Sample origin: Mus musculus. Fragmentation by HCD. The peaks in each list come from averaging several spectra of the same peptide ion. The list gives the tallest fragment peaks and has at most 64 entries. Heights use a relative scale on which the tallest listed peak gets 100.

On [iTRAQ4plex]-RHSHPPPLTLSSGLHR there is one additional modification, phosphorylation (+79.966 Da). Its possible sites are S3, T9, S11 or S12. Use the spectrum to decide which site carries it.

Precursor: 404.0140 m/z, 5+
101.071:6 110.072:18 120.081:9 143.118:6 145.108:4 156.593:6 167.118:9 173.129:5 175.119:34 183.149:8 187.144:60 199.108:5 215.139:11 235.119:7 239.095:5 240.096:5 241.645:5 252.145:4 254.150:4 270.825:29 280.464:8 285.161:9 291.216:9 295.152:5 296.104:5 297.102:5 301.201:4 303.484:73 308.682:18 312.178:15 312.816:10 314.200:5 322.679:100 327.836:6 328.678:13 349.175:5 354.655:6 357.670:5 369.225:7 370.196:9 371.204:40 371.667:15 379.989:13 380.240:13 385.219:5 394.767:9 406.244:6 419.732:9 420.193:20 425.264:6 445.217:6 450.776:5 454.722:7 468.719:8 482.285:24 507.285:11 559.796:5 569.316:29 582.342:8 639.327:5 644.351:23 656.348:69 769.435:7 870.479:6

Modification at S3 explains b6+++ at 312.816, b4++ at 371.667 and b5++ at 420.193; modification at T9 does not. S3 accounts for b4++ at 371.667, b5++ at 420.193 and y6 at 656.348, which S11 cannot do. The ion evidence from b5++ at 420.193, y5 at 569.316 and y6 at 656.348 matches a modified S3 and not a modification on S12. The modification is on S3: [iTRAQ4plex]-RHS[Phospho]HPPPLTLSSGLHR.

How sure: near certain, 99%
Annotation:
110.07  immonium H
145.11  whole tag
156.59  y2++
175.12  y1
187.14  int LT-CO
215.14  int LT
235.12  int HP
241.65  y4++
254.15  b3-H3PO4++
280.46  b5+++
285.16  y5++
295.15  y2-NH3
312.18  y2
312.82  b6+++
322.68  b4-H3PO4++
328.68  y6++
371.20  b5-H3PO4++
371.67  b4++
385.22  y7++
419.73  b6-H3PO4++
420.19  b5++
425.26  y3
468.72  b6++
482.29  y4
569.32  y5
639.33  y6-NH3
644.35  b4-H3PO4
656.35  y6
769.44  y7
870.48  y8